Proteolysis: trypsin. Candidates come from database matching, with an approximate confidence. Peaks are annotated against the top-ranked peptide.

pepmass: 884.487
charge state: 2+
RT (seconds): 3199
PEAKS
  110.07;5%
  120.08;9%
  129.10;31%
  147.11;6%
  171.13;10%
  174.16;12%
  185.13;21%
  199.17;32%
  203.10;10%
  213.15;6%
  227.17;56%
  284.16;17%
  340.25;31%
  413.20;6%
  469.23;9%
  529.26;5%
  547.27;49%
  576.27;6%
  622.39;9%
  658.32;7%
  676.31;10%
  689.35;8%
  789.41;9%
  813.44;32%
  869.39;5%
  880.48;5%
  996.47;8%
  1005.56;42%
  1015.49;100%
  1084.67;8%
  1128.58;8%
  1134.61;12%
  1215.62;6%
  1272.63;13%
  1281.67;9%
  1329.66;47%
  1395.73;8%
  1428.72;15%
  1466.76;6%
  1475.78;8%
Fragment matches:
129.10 y1-H2O
147.11 y1
227.17 b2
340.25 b3
469.23 internal PELE
529.26 y5-H2O
547.27 y5
622.39 b7-H2O
676.31 y6
789.41 y7
1015.49 y9
1128.58 y10
1215.62 y11
1272.63 y12
1329.66 y13
1428.72 y14
Interpretation: IILVGGSIPELEPTSDK
Match probability: 0.99
Explained intensity: 58%; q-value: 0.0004; Observed mass: 1766.959 Da; Order not shown by the fragments: P9-E10, P13-D16